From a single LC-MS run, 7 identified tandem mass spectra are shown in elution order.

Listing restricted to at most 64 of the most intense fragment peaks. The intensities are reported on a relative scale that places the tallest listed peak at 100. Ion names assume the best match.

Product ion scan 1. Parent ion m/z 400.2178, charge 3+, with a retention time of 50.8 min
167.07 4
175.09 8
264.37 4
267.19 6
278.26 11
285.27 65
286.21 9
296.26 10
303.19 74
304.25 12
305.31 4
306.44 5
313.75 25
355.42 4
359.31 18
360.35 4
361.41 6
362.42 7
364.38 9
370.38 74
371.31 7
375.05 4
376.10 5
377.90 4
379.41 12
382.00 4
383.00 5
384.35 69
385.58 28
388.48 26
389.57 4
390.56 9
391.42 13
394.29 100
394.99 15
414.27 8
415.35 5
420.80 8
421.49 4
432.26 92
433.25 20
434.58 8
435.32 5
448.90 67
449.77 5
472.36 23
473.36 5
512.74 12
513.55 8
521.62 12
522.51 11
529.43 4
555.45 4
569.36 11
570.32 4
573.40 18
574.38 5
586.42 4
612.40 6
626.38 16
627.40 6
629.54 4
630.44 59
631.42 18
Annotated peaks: 394.29 is precursor-H2O+++; 432.26 is y3; 303.19 is y2; 384.35 is b5++; 448.90 is b6++; 285.27 is y4++ or y2-H2O; 630.44 is b4; 313.75 is y5++; 472.36 is b2; 433.25 is y3 iso1; 631.42 is b4 iso1; 359.31 is b1; 573.40 is b3; 626.38 is y5; 512.74 is b7++; 569.36 is y4; 364.38 is y6++; 414.27 is y3-H2O; 420.80 is y7++; 175.09 is y1; 627.40 is y5 iso1; 612.40 is b4-H2O; 473.36 is b2 iso1; 574.38 is b3 iso1; 360.35 is b1 iso1; 570.32 is y4 iso1
Assignment: (tmt)-ELTGHEQR
Estimated probability: 0.99
Theoretical neutral mass: 1197.6305 Da; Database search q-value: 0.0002

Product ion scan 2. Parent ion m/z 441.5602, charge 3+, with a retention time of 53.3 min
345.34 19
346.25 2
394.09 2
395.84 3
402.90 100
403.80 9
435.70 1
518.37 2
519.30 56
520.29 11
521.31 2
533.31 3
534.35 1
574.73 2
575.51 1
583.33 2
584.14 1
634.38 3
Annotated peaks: 402.90 is y6++; 519.30 is b3; 345.34 is y5++; 520.29 is b3 iso1; 533.31 is y4; 634.38 is b4; 395.84 is b5++; 534.35 is y4 iso1
Assignment: (tmt)-SSDDRPNFR
Estimated probability: 0.99
Theoretical neutral mass: 1321.6578 Da; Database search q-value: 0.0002

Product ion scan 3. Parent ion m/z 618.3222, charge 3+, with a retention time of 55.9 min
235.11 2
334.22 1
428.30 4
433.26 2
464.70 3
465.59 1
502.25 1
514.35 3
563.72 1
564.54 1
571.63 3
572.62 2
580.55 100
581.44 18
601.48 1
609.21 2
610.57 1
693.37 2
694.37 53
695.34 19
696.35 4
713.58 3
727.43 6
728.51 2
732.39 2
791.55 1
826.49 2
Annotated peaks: 580.55 is y10++; 694.37 is b4; 695.34 is b4 iso1; 727.43 is y6; 428.30 is y3; 514.35 is b7++; 713.58 is b11++; 464.70 is b6++; 728.51 is y6 iso1; 826.49 is y7
Assignment: (tmt)-GEYDPHVVPSDRPR
Estimated probability: 0.90
Theoretical neutral mass: 1851.9430 Da; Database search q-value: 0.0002

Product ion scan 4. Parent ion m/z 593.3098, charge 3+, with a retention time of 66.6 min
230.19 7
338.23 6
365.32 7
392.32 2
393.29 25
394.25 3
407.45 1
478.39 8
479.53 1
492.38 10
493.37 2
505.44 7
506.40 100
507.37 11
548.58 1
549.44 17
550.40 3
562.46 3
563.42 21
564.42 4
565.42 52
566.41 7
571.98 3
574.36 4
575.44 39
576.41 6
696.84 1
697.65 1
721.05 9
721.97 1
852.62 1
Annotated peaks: 563.42 is b3; 721.05 is b11++; 338.23 is y2; 564.42 is b3 iso1; 562.46 is b8-H2O++
Assignment: (tmt)-EGM(ox)IHISQIADYR
Estimated probability: 0.90
Theoretical neutral mass: 1776.9032 Da; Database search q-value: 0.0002

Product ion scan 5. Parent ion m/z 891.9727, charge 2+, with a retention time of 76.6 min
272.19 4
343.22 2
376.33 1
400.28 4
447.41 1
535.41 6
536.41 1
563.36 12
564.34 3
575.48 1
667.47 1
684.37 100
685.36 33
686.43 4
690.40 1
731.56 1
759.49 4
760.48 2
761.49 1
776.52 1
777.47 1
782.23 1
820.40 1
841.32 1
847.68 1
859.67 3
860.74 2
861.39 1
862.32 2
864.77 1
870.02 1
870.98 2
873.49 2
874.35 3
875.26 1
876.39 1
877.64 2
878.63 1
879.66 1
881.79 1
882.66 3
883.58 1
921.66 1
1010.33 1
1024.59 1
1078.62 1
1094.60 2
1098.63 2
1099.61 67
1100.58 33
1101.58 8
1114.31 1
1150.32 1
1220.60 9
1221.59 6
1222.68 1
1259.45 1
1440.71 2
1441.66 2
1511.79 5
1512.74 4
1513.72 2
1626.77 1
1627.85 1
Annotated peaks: 684.37 is y5; 1099.61 is b8; 685.36 is y5 iso1; 1100.58 is b8 iso1; 563.36 is b3; 1220.60 is y10; 535.41 is a3; 1221.59 is y10 iso1; 1511.79 is b11; 759.49 is b5; 400.28 is b2; 272.19 is y2; 1512.74 is b11 iso1; 564.34 is b3 iso1; 859.67 is a6; 343.22 is b1; 1440.71 is y12; 1441.66 is y12 iso1; 760.48 is b5 iso1
Assignment: (tmt)-LGYPVQPDPWEPR
Estimated probability: 0.99
Theoretical neutral mass: 1781.9304 Da; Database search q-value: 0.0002

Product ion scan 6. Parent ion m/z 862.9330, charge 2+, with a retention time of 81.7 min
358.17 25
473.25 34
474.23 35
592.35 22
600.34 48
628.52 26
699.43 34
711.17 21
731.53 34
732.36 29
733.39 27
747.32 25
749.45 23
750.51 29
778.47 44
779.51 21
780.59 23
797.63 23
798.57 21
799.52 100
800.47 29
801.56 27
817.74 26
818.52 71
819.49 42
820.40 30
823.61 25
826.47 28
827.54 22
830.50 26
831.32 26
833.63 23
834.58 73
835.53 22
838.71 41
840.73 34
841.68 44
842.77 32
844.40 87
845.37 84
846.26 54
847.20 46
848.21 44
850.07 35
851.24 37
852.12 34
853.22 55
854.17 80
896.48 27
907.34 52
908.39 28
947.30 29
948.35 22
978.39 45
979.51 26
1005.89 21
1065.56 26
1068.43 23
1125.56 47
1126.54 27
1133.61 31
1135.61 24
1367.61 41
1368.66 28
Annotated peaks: 854.17 is precursor-H2O++; 818.52 is y8; 907.34 is b5; 600.34 is y6; 1125.56 is b7; 978.39 is b6; 778.47 is b4; 819.49 is y8 iso1; 1367.61 is y12; 474.23 is y9++; 1133.61 is y10; 750.51 is a4; 947.30 is y9; 908.39 is b5 iso1; 1368.66 is y12 iso1; 1126.54 is b7 iso1; 979.51 is b6 iso1; 358.17 is b1; 747.32 is y7; 592.35 is b3; 948.35 is y9 iso1; 779.51 is b4 iso1
Assignment: (tmt)-QSFWEAFPAAEGR
Estimated probability: 0.99
Theoretical neutral mass: 1723.8521 Da; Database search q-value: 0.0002

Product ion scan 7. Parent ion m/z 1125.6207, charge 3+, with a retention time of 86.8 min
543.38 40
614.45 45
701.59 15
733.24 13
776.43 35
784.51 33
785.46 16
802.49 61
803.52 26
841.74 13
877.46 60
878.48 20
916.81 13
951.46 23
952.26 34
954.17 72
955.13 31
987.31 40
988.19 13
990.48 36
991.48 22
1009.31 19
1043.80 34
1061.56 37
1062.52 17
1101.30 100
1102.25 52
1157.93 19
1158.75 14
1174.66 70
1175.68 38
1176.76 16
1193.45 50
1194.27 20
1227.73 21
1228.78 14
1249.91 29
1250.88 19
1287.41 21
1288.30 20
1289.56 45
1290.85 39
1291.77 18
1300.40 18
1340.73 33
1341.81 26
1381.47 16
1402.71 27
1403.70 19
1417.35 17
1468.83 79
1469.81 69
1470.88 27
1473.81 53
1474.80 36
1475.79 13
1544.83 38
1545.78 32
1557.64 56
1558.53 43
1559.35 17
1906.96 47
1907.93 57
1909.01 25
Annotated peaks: 1101.30 is b19++; 1468.83 is b12; 954.17 is y18++; 1174.66 is y11; 1469.81 is b12 iso1; 802.49 is b6; 877.46 is y8; 1907.93 is y18 iso1; 1557.64 is b28++; 1473.81 is y14; 1193.45 is b21++; 1906.96 is y18; 614.45 is b4; 1289.56 is y12; 987.31 is b17++; 543.38 is b3; 1544.83 is y15; 1175.68 is y11 iso1; 1061.56 is y10; 1474.80 is y14 iso1; 990.48 is y9; 776.43 is y7; 1043.80 is b18++; 784.51 is b6-H2O; 1340.73 is b11; 1545.78 is y15 iso1; 1249.91 is b22++; 1402.71 is y13; 1341.81 is b11 iso1; 803.52 is b6 iso1; 951.46 is b16++; 991.48 is y9 iso1; 1227.73 is b10; 1287.41 is y24++; 878.48 is y8 iso1; 1403.70 is y13 iso1; 1157.93 is b20++; 1300.40 is b23++; 1062.52 is y10 iso1; 785.46 is b6-H2O iso1; 1381.47 is y26++; 701.59 is b5; 1228.78 is b10 iso1; 841.74 is y16++
Assignment: (tmt)-SLLASTPTQVLQPQHAALDLAITGLQTDSR
Estimated probability: 0.99
Theoretical neutral mass: 3373.8408 Da; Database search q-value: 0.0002

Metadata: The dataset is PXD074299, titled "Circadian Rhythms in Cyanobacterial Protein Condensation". Biological source: Synechococcus elongatus PCC 7942 = FACHB-805. Sample details: strain: PCC 7942; time: dawn; extract: soluble supernatant fraction. Protease: trypsin. The fragmentation method was CID, and the measurements were made on Orbitrap Fusion Lumos. Low-resolution MS/MS; allow 0.5 m/z on fragment masses.